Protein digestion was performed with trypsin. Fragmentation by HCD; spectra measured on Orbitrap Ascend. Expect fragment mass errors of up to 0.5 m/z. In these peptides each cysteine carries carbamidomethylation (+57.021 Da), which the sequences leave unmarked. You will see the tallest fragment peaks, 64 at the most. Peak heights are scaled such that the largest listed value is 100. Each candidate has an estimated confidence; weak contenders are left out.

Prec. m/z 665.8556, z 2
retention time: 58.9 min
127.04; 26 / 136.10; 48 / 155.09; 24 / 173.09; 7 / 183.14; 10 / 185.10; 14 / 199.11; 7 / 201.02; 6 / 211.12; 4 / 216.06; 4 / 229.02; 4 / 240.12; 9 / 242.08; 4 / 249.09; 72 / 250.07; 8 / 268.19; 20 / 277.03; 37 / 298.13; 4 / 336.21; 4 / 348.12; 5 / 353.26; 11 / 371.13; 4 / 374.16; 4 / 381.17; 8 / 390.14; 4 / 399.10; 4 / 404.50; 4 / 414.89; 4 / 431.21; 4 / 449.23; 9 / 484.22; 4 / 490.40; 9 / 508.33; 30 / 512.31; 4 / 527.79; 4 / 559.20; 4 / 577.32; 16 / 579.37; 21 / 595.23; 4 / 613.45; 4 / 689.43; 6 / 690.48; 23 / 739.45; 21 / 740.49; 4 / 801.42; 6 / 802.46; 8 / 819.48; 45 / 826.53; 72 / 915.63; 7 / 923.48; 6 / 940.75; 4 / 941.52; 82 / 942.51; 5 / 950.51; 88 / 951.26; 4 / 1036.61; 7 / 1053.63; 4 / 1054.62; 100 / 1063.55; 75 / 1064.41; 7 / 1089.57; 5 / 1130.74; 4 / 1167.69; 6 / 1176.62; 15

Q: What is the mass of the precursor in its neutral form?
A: 1329.697 Da, found by subtracting 1.00728 from the m/z and multiplying the difference by 2.

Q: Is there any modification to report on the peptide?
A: Yes, record a heavy SILAC label on R11.

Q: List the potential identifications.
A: GPILMELQTYR(+10)
Certainty: 99%

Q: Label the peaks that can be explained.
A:
ion	m/z
y7	950.51
y8	1063.55
imm. Y	136.10
y6	819.48
a2	127.04
b2	155.09
y5	690.48
b3	268.19
y4	577.32
y9	1176.62
y1	185.10
a4	353.26
a3	240.12
y3	449.23
b4	381.17
y6-17	802.46
y8 iso1	1064.41
y6-18	801.42
y2	348.12
y4-18	559.20
b5	512.31
a6	613.45
y3-18	431.21

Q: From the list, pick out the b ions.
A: b2, b3, b4 and b5.